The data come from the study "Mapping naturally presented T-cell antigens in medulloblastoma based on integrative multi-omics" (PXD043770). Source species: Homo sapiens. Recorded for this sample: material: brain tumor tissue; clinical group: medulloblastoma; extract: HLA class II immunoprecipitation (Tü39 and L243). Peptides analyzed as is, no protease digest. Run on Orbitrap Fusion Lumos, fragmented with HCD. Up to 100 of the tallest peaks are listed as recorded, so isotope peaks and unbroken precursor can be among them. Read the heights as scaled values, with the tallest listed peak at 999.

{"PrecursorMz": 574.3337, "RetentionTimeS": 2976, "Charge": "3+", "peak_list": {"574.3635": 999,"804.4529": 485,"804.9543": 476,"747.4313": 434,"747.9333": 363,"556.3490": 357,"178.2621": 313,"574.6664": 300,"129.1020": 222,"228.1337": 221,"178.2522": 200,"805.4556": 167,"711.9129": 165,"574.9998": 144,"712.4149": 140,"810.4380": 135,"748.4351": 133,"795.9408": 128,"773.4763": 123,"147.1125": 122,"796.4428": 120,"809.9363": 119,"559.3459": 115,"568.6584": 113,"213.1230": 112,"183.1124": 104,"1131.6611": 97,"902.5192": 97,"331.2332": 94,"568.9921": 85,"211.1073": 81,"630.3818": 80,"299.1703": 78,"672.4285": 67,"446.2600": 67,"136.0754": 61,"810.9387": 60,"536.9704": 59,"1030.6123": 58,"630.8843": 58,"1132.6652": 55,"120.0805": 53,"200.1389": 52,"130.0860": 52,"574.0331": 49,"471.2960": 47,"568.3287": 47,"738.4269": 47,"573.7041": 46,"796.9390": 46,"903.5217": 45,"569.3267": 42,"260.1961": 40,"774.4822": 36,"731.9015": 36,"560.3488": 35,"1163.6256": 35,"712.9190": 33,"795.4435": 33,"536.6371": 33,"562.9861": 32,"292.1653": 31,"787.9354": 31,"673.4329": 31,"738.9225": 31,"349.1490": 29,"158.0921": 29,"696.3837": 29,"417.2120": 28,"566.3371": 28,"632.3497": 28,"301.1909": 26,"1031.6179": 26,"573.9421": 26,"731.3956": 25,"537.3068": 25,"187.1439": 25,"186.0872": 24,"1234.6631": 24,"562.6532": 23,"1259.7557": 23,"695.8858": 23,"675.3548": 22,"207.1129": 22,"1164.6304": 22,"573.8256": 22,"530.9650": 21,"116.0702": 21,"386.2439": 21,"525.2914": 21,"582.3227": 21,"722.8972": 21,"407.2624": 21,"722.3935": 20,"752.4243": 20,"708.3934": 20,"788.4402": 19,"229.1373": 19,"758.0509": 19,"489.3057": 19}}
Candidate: LNAYKTKETLLDAIK (secure, 99%)
Chemical formula: C78H133N19O24 | Monoisotopic mass: 1719.9771 Da | Precursor error: +1.3 ppm | Share of listed intensity explained: 61% | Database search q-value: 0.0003 | Taxon: Homo sapiens | Order taken from the database: none
Ions assigned: 129.1020 y1-H2O, 130.0860 y1-NH3, 136.0754 imm(Y), 147.1125 y1, 158.0921 NA-CO internal, 186.0872 NA internal, 200.1389 a2, 211.1073 b2-NH3, 228.1337 b2, 229.1373 b2 iso1, 260.1961 y2, 292.1653 YK internal, 299.1703 b3, 331.2332 y3, 349.1490 NAY internal, 446.2600 y4, 536.6371 y14 3+, 536.9704 y14 3+ iso1, 537.3068 y14 3+ iso2, 559.3459 y5, 560.3488 y5 iso1, 566.3371 y10 2+, 568.3287 p-H2O 3+, 568.6584 p-NH3 3+, 568.9921 p-NH3 3+ iso1, 569.3267 p-NH3 3+ iso2, 630.3818 y11 2+, 630.8843 y11 2+ iso1, 672.4285 y6, 673.4329 y6 iso1, 695.8858 b12 2+, 696.3837 b12 2+ iso1, 711.9129 y12 2+, 712.4149 y12 2+ iso1, 712.9190 y12 2+ iso2, 722.3935 b13-H2O 2+, 722.8972 b13-H2O 2+ iso1, 731.3956 b13 2+, 731.9015 b13 2+ iso1, 738.4269 y13-H2O 2+, 738.9225 y13-H2O 2+ iso1, 747.4313 y13 2+, 747.9333 y13 2+ iso1, 748.4351 y13 2+ iso2, 773.4763 y7, 774.4822 y7 iso1, 787.9354 b14 2+, 788.4402 b14 2+ iso1, 795.4435 y14-H2O 2+, 795.9408 y14-NH3 2+, 796.4428 y14-NH3 2+ iso1, 796.9390 y14-NH3 2+ iso2, 804.4529 y14 2+, 804.9543 y14 2+ iso1, 805.4556 y14 2+ iso2, 902.5192 y8, 903.5217 y8 iso1, 1030.6123 y9, 1031.6179 y9 iso1, 1131.6611 y10, 1132.6652 y10 iso1, 1259.7557 y11